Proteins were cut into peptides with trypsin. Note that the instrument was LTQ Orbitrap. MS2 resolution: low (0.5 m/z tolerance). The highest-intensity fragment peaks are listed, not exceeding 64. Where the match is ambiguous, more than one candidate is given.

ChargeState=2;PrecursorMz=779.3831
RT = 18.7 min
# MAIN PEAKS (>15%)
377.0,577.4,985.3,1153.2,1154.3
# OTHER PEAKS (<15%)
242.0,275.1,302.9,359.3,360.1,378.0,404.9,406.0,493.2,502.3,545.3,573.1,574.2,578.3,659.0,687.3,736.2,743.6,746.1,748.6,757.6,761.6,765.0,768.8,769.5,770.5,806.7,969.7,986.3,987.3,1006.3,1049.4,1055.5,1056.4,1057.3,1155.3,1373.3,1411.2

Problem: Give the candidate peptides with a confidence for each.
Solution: ALGYPAPGSYSEFAK, 99%

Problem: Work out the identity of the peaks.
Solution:
- 242.0: b3
- 377.0: a4
- 404.9: b4
- 406.0: b4 M+1
- 573.1: b6
- 574.2: b6 M+1
- 577.4: y11++
- 687.3: y13++
- 770.5: parent-H2O++
- 985.3: y9
- 986.3: y9 M+1
- 1056.4: y10
- 1057.3: y10 M+1
- 1153.2: y11
- 1154.3: y11 M+1

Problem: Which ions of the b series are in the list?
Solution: b3, b4 and b6.

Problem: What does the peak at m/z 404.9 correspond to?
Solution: Assignment for m/z 404.9: b4, i.e. the first 4 residues (ALGY), charge 1+.

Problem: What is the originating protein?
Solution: DNA starvation/stationary phase protection protein (C0Q88_18450, A0A2N4TPE0, Ralstonia pickettii), residues 83 to 97; number of other genes with the same peptide: 1.

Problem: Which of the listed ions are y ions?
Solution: y9, y10, y11 and y13.